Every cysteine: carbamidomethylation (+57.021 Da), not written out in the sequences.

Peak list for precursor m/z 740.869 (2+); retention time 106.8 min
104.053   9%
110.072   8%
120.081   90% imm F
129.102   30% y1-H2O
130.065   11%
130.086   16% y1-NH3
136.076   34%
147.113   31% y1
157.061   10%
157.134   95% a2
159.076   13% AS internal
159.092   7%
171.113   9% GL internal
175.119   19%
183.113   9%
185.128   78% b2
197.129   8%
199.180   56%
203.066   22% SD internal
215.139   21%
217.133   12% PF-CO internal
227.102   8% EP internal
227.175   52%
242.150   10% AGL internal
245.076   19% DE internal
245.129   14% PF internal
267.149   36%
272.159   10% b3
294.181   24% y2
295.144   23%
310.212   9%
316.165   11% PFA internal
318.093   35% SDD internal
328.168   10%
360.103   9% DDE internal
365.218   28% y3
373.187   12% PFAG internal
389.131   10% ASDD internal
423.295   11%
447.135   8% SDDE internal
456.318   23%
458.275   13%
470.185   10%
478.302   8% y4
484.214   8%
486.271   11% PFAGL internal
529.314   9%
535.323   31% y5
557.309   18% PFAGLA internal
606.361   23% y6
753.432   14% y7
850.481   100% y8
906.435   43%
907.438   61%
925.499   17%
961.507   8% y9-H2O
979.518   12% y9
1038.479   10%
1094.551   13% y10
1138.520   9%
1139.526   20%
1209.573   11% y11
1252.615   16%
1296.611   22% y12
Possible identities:
- LASDDEPFAGLAFK, probability 99%
Chemical formula: C68H101N15O22
Theoretical neutral mass: 1479.7246 Da
Cleavages seen: 12 of 13
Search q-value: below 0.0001
Organism: Glycine max
Measured neutral mass: 1479.723 Da
Order taken from the database: L1-A2

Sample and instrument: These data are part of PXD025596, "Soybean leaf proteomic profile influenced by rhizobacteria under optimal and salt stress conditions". Material from Glycine max was analysed. Recorded for this sample: material: leaf; setting: growth chamber, vermiculite; time: 28 days after planting. Protease: trypsin. The data come from Q Exactive HF.